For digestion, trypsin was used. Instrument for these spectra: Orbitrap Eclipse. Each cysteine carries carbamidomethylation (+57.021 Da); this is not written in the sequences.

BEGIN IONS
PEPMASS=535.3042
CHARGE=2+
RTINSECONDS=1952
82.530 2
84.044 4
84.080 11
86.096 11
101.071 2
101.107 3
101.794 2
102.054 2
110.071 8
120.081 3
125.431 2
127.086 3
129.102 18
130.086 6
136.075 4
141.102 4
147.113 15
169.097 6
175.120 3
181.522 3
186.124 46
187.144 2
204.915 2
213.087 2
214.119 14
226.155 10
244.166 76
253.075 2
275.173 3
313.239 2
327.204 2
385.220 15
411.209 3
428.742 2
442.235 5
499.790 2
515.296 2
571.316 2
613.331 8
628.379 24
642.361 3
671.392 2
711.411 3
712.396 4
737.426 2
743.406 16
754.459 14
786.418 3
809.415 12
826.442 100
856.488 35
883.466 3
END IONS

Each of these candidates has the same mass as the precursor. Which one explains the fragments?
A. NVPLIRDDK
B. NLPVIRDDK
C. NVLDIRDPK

The answer is C.

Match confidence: 0.99
Peak annotations: 84.080 K-17 immonium; 86.096 L/I immonium; 101.107 K immonium; 129.102 y1-18; 130.086 y1-17; 147.113 y1; 186.124 a2; 213.087 internal DP; 214.119 b2; 226.155 y2-18; 244.166 y2; 327.204 b3; 385.220 internal DIR; 442.235 b4; 515.296 y4; 628.379 y5; 711.411 b6; 743.406 y6; 809.415 b7-17; 826.442 b7; 856.488 y7